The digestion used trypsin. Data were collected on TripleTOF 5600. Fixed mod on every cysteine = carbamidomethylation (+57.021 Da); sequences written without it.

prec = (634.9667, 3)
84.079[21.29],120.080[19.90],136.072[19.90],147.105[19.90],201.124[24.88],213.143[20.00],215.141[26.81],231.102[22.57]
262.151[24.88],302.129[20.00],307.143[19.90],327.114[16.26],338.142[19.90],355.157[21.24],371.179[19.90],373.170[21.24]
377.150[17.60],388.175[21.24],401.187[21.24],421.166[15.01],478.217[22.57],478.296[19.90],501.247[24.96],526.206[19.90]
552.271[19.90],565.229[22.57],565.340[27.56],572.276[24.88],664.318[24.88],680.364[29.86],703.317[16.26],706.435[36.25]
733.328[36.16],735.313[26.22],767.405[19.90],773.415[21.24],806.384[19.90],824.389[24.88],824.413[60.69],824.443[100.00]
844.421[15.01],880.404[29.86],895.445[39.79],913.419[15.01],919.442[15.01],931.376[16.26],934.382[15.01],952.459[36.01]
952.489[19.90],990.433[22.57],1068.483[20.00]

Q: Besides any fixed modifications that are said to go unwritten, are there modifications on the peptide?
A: No, none to report.

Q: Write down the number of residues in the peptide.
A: Number of residues: 19.

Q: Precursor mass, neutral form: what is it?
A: (m/z − 1.00728) × 3 = 1901.878 Da.

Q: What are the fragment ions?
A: 478.296 = y4 | 565.340 = y5 +S | 680.364 = y6 +D | 767.405 = y7 +S | 824.413 = y8 +G | 895.445 = y9 +A | 952.459 = y10 +G | 664.318 = b6 | 880.404 = b8 +SE | 733.328 = b7-H2O | 990.433 = b10-H2O | 120.080 = imm F

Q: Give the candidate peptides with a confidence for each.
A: {"VGSFCLSEAGAGSDSFALK": 0.99}

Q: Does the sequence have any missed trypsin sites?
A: None present.

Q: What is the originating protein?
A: Short/branched chain specific acyl-CoA dehydrogenase, mitochondrial (ACADSB, P45954), residues 171 to 189.

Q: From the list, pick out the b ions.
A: b6 and b8.

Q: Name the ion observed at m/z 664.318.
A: That's b6 at m/z 664.318, in other words the first 6 residues (VGSFCL), charge 1+.